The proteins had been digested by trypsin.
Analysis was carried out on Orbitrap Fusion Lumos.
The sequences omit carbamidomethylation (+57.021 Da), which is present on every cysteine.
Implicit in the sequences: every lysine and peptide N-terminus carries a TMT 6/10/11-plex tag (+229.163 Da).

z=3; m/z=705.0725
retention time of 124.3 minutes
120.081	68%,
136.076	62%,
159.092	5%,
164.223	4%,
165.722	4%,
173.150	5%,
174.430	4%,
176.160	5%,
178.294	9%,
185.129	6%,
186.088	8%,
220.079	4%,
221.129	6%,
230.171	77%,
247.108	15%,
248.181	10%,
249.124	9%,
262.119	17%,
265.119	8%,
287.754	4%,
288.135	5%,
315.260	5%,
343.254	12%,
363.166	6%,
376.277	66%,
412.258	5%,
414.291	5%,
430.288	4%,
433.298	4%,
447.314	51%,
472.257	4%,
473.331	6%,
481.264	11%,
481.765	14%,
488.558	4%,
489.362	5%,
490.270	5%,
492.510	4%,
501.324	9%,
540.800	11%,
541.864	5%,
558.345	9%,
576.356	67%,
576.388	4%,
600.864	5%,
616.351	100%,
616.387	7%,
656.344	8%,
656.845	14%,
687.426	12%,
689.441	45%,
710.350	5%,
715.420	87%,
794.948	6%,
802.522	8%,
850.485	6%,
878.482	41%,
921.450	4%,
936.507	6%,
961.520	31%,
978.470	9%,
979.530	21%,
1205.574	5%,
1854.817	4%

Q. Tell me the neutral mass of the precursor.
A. 2112.196 Da, i.e. (m/z − 1.00728) × 3.

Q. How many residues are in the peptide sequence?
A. Peptide length = 15 residues.

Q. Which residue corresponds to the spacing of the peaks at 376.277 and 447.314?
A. The residue mass of alanine (A) is 71.037, which matches the gap of 71.037.

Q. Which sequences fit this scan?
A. {"LSADVYTFNALIEAK": 0.99}

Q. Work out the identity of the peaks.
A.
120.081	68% imm F,
136.076	62% imm Y,
159.092	5% ?,
164.223	4% ?,
165.722	4% ?,
173.150	5% ?,
174.430	4% ?,
176.160	5% ?,
178.294	9% ?,
185.129	6% AL internal,
186.088	8% NA internal,
220.079	4% ?,
221.129	6% TF-CO internal,
230.171	77% tag ion,
247.108	15% YT-H2O internal,
248.181	10% ?,
249.124	9% TF internal,
262.119	17% FN internal,
265.119	8% YT internal,
287.754	4% ?,
288.135	5% ?,
315.260	5% a1,
343.254	12% b1,
363.166	6% TFN internal,
376.277	66% y1,
412.258	5% NALI internal,
414.291	5% ?,
430.288	4% b2,
433.298	4% ?,
447.314	51% y2,
472.257	4% ?,
473.331	6% a3,
481.264	11% ?,
481.765	14% ?,
488.558	4% ?,
489.362	5% ?,
490.270	5% ?,
492.510	4% ?,
501.324	9% b3,
540.800	11% ?,
541.864	5% ?,
558.345	9% y3-H2O,
576.356	67% y3,
576.388	4% ?,
600.864	5% ?,
616.351	100% b4,
616.387	7% ?,
656.344	8% ?,
656.845	14% ?,
687.426	12% a5,
689.441	45% y4,
710.350	5% ?,
715.420	87% b5,
794.948	6% ?,
802.522	8% y5,
850.485	6% a6,
878.482	41% b6,
921.450	4% ?,
936.507	6% ?,
961.520	31% b7-H2O,
978.470	9% ?,
979.530	21% b7,
1205.574	5% ?,
1854.817	4% ?

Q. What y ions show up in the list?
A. y1, y2, y3, y4 and y5.

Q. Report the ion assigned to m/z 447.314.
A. At m/z 447.314 the ion is y2, which denotes the last 2 residues (AK), charge 1+.